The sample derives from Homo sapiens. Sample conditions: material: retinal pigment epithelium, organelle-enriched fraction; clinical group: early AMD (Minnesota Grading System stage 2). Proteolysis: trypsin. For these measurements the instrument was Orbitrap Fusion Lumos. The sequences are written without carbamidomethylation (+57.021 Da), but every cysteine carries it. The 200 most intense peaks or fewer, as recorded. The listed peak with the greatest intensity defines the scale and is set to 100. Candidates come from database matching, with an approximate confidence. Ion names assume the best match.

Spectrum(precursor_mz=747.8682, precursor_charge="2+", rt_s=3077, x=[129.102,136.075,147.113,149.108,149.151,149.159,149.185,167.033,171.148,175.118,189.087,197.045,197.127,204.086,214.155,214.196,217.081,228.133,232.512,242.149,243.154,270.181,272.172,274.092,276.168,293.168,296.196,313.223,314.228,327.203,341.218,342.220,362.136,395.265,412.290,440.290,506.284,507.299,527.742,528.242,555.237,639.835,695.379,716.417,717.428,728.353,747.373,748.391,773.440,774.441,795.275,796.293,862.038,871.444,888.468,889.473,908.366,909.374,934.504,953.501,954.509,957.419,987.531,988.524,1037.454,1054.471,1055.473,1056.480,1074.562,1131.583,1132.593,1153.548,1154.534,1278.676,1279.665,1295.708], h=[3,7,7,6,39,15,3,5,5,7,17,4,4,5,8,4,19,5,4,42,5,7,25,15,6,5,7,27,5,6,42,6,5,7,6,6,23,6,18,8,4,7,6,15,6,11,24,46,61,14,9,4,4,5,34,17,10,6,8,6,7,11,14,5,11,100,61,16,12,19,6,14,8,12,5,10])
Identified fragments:
ion	m/z
y1+	175.118
y2+	272.172
y4+	506.284
y6+	716.417
y7+	773.440
y8+	888.468
y9+	987.531
y10+	1074.562
y11+	1131.583
y12+	1278.676
y12++	639.835
b2+	217.081
y8-NH3+	871.444
a2+	189.087
y7+ isotope	774.441
y8+ isotope	889.473
y11+ isotope	1132.593
Best hit: SEFGSVDGPLPHPR (near certain)
Molecular formula: C66H99N19O21
Precursor error: -3.0 ppm
Cleavages seen: 10 of 13
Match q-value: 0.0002
Protein: Transport and Golgi organization protein 1 homolog (MIA3, Q5JRA6)
Organism: Homo sapiens
Observed mass: 1493.722 Da